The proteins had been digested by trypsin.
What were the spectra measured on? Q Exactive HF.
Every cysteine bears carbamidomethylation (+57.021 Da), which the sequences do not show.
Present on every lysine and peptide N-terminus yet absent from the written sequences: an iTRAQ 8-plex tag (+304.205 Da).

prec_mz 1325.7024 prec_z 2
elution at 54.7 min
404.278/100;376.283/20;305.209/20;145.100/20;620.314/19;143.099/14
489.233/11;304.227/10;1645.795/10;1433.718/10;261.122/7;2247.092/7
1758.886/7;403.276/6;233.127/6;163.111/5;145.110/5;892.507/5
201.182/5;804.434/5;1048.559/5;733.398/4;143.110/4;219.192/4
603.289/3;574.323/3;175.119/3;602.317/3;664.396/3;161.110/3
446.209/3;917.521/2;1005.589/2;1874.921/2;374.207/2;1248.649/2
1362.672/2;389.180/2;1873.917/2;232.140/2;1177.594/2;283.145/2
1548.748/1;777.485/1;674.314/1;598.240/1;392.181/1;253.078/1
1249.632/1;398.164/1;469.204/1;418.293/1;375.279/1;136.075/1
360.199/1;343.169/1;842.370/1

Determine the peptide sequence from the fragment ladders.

Precursor m/z 1325.7024 at 2+ works out to 2649.390 Da neutral mass.

y series, read from the C-terminus, beginning at water plus a proton (19.018):
y1 175.119: +156.101 = R
y2 232.140: +57.021 = G
y3 360.199: +128.059 = Q
y5 620.314: +260.115 = a gap that fits L/I + M(+15.99), or P + Y (order open)
y6 733.398: +113.084 = L/I
y7 804.434: +71.036 = A
y8 917.521: +113.087 = L/I
y9 1048.559: +131.038 = M
y10 1177.594: +129.035 = E
y11 1248.649: +71.055 = A
y13 1433.718: +185.069 = a gap that fits A + N, or G + Q (order open)
y14 1548.748: +115.030 = D
y15 1645.795: +97.047 = P
y16 1758.886: +113.091 = L/I
y17 1873.917: +115.031 = D
Step from the last y ion to MH+: 776.48 = an unassigned stretch

Reading the b ions from the N-terminus, with a proton (1.007) as the start:
b1 404.278: +403.271 = V with the terminal +304.21
b3 664.396: +260.118 = a gap that fits L/I + M(+15.99), or P + Y (order open)
b4 777.485: +113.089 = L/I
b5 892.507: +115.022 = D
b6 1005.589: +113.082 = L/I

Combined: V[260.118 Da]LDLPD[185.069 Da]AEMLAL[260.115 Da]QGR. These steps give only the mass of each gap. Any L could be I.

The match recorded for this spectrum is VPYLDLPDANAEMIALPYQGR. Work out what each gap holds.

- PY: calculated 260.116, observed 260.118
- AN: calculated 185.080, observed 185.069
- PY: calculated 260.116, observed 260.115
Whole peptide: calculated 2649.378 Da, measured 2649.390.

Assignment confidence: very high
Matched peaks:
136.075	imm(Y)
175.119	y(1)
232.140	y(2)
233.127	internal-PY-CO
261.122	internal-PY
305.209	tag ion
343.169	y(3)-NH3
360.199	y(3)
374.207	internal-PYL
376.283	a(1)
389.180	internal-PYQ
392.181	internal-YLD
398.164	internal-PDAN
404.278	b(1)
469.204	internal-PDANA
489.233	internal-PYLD
602.317	internal-PYLDL
603.289	y(5)-NH3
620.314	y(5)
664.396	b(3)
733.398	y(6)
777.485	b(4)
804.434	y(7)
892.507	b(5)
917.521	y(8)
1005.589	b(6)
1048.559	y(9)
1177.594	y(10)
1248.649	y(11)
1362.672	y(12)
1433.718	y(13)
1548.748	y(14)
1645.795	y(15)
1758.886	y(16)
1873.917	y(17)
1874.921	y(17) isotope
2247.092	y(20)